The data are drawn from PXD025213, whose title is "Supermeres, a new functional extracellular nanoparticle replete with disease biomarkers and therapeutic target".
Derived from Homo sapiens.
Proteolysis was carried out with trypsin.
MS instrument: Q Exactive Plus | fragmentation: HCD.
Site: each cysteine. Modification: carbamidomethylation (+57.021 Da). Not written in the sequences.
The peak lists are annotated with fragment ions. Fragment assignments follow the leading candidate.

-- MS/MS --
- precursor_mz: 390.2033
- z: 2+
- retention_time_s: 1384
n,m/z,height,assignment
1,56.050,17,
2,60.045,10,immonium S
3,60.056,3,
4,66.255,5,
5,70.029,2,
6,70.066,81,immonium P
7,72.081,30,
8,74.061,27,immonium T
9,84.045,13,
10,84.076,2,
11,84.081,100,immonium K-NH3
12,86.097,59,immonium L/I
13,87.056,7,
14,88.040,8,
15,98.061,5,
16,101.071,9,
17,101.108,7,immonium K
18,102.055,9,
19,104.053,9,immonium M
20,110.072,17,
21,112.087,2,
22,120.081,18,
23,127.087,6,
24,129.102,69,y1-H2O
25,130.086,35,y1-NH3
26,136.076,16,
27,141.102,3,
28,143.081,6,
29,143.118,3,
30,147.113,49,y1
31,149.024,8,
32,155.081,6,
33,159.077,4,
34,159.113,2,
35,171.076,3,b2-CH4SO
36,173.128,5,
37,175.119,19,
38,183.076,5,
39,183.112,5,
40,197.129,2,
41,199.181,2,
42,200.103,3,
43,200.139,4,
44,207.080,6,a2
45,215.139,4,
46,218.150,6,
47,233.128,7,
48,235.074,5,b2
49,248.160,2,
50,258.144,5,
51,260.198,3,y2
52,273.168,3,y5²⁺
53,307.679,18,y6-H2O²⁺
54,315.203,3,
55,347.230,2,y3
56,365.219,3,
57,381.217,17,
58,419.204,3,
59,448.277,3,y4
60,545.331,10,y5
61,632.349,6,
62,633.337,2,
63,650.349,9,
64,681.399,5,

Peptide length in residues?
7 residues in total.

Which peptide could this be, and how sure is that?
M[Oxidation]SPTSLK [0.99]

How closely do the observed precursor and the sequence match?
Against the calculated m/z of 390.2020, the error is +3.3 ppm.